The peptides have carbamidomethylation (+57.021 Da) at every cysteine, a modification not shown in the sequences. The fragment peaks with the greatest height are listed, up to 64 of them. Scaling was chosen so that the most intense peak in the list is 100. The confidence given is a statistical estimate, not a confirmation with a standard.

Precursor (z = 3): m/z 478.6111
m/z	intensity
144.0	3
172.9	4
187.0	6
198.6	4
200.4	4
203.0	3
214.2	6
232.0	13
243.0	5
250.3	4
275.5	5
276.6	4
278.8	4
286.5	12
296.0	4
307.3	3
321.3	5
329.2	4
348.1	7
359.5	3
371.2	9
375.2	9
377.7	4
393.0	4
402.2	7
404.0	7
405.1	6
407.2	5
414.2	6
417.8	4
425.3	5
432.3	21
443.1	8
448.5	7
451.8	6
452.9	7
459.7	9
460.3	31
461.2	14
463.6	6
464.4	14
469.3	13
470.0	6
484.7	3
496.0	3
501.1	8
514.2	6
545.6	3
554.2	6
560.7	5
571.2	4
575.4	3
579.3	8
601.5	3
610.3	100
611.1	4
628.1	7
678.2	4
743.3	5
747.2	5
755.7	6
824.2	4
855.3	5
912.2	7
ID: TLEQVGKVFGVTR, probability 98%
PTMs: none | Monoisotopic mass: 1432.8038 Da | Share of listed intensity explained: 30% | Backbone bonds with an ion: 4 of 12 | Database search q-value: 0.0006 | Protein: RNA polymerase sigma factor SigA (sigA, A0A2T5ILM1) | Protein's organism: Trichococcus patagoniensis | Neutral mass: 1432.811 Da | Order taken from the database: T1-L2, E3-V5, G6-V8, F9-G10, V11-R13
Identified fragments:
mz,ion
286.5,b5++
375.2,y3
432.3,y4 or y8++
579.3,y5
610.3,y11++

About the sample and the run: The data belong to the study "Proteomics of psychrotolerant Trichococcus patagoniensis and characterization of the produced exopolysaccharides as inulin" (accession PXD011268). The sample under study is from Trichococcus patagoniensis. Sample conditions: strain: DSM 18806T; material: cells; treatment: growth at 0 °C; extract: French press lysate, in-gel tryptic digest; fraction: gel slice c. The protease here was trypsin. For these measurements the instrument was LTQ Orbitrap and fragmentation was done by CID. The fragment scans are low resolution (about ±0.5 m/z).